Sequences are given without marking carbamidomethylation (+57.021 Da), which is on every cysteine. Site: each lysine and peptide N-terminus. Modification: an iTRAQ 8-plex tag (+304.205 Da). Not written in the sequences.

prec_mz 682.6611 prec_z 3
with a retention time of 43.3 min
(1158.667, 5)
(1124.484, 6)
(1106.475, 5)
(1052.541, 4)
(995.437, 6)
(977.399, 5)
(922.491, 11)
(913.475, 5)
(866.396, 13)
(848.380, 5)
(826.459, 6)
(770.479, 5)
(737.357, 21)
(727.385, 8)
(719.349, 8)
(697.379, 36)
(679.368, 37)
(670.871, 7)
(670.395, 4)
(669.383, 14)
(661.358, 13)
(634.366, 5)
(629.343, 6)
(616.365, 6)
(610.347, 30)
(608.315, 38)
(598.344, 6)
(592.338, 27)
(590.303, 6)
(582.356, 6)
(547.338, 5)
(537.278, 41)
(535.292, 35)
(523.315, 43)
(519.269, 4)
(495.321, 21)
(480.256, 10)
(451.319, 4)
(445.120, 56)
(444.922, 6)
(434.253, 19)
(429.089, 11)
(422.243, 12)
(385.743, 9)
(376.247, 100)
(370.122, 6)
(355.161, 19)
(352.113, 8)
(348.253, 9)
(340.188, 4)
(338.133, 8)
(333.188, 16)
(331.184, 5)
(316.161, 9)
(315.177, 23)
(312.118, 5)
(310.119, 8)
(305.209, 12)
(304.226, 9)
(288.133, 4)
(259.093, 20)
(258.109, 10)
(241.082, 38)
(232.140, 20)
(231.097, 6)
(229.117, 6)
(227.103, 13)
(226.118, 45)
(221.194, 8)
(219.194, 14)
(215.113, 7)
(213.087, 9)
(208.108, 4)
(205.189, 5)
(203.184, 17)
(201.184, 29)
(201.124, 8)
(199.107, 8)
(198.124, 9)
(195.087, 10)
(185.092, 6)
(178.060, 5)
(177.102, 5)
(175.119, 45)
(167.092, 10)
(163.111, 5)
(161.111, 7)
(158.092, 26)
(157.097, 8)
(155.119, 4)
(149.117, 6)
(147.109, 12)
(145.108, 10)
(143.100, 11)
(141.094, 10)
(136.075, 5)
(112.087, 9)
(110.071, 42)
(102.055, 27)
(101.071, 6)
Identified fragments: 175.119 [y_1 +R]; 232.140 [y_2 +G]; 333.188 [y_3 +T]; 480.256 [y_4 +F]; 537.278 [y_5 +G]; 608.315 [y_6 +A]; 737.357 [y_7 +E]; 866.396 [y_8 +E]; 995.437 [y_9 +E]; 1124.484 [y_10 +E]; 376.247 [b_1 +A]; 523.315 [b_2 +F]; 610.347 [b_3 +S]; 697.379 [b_4 +S]; 922.491 [b_6 +PQ]; 158.092 [y_1-NH3]; 215.113 [y_2-NH3]; 315.177 [y_3-H2O]; 316.161 [y_3-NH3]; 519.269 [y_5-H2O]; 590.303 [y_6-H2O]; 719.349 [y_7-H2O]; 848.380 [y_8-H2O]; 1106.475 [y_10-H2O]; 592.338 [b_3-H2O]; 679.368 [b_4-H2O]; 348.253 [a_1]; 495.321 [a_2]; 582.356 [a_3]; 669.383 [a_4]; 157.097 [internal SP-CO]; 185.092 [internal SP]; 198.124 [internal PQ-CO]; 226.118 [internal PQ]; 231.097 [internal EE-CO]; 241.082 [internal EE-H2O]; 258.109 [internal QE]; 259.093 [internal EE]; 355.161 [internal PQE]; 101.071 [imm(Q)]; 102.055 [imm(E)]; 112.087 [imm(R-NH3)]; 305.209 [tag ion]; 670.395 [a_4 M+1]
Putative peptide: AFSSPQEEEEAGFTGR
How sure: near certain
Modifications: only the fixed ones
Calculated monoisotopic mass: 2044.9645 Da
Intensity explained: 61%
Backbone bonds with an ion: 14 of 15
Observed mass: 2044.961 Da

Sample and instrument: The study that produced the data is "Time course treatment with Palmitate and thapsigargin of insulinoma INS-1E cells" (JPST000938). Sample source (organism): Rattus rattus. Conditions of this sample: material: INS-1E insulinoma cells; strain: INS-1E. Cleaved with trypsin. The instrument was LTQ Orbitrap Velos, and the fragmentation method was HCD.